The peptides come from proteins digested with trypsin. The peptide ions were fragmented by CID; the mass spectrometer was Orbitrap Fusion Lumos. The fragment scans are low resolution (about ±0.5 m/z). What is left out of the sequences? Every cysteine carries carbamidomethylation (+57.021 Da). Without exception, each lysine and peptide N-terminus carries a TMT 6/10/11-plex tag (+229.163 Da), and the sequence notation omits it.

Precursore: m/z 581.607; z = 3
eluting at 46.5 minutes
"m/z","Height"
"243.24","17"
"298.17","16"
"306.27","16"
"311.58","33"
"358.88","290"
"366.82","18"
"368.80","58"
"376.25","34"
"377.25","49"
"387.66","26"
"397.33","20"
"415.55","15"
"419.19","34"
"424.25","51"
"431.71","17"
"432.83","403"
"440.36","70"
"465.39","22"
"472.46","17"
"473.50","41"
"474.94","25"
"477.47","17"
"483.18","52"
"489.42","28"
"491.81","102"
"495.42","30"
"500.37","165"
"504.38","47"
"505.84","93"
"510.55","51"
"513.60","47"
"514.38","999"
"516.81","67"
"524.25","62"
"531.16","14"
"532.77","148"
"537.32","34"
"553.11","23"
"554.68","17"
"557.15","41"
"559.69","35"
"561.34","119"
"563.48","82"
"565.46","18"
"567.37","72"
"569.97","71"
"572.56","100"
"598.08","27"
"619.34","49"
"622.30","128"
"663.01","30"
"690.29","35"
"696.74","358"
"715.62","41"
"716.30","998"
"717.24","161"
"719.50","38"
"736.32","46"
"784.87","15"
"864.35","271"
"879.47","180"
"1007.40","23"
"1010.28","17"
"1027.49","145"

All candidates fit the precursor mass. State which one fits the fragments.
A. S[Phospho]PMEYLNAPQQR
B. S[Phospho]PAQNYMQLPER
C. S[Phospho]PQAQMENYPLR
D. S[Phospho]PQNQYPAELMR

D = S[Phospho]PQNQYPAELMR. Ion types: b and y; matched: 4 for A, 4 for B, 3 for C and 15 for D.

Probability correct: 0.99
Peak labels: 358.88 -> y6(2+), 419.19 -> y3, 432.83 -> b5(2+), 440.36 -> y7(2+), 465.39 -> b6-H3PO4(2+), 504.38 -> y8(2+), 514.38 -> b6(2+), 524.25 -> b3-H3PO4, 561.34 -> y9(2+), 619.34 -> y5, 622.30 -> b3, 663.01 -> b9(2+), 716.30 -> y6, 717.24 -> y6+i, 736.32 -> b4, 864.35 -> b5, 879.47 -> y7, 1027.49 -> b6